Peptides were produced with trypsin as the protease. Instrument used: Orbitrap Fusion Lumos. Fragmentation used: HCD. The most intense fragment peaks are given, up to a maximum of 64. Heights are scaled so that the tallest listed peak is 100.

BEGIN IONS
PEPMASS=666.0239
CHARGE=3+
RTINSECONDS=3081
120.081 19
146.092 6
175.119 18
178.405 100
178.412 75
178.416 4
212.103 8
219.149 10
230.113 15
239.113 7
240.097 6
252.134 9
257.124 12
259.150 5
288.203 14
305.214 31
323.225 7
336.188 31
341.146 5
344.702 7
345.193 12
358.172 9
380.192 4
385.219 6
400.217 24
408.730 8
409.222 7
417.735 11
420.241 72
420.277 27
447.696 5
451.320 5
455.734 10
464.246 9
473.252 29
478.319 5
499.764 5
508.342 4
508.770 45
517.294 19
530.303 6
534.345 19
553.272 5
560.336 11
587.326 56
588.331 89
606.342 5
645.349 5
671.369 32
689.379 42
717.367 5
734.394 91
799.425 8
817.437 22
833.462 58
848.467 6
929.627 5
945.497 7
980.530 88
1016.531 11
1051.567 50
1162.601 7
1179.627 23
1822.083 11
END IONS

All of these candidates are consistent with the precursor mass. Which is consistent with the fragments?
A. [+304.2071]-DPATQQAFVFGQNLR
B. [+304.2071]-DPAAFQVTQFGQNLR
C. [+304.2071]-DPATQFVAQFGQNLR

[+304.2071]-DPATQQAFVFGQNLR, listed as A. Count the b and y ions that match: 16 for A, 8 for B and 11 for C.

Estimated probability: 99%
Marked peaks: 734.394 (y6); 588.331 (b3); 980.530 (y8); 420.241 (b1); 833.462 (y7); 587.326 (y5); 1051.567 (y9); 689.379 (b4); 671.369 (b4-H2O); 305.214 (whole tag); 1179.627 (y10); 817.437 (b5); 120.081 (imm F); 517.294 (b2); 175.119 (y1); 230.113 (internal TQ); 288.203 (y2); 257.124 (internal QQ); 1016.531 (b7); 560.336 (a3); 358.172 (internal TQQ); 799.425 (b5-H2O); 212.103 (internal TQ-H2O); 945.497 (b6); 1162.601 (y10-NH3); 530.303 (y4); 385.219 (y3-NH3); 717.367 (y6-NH3)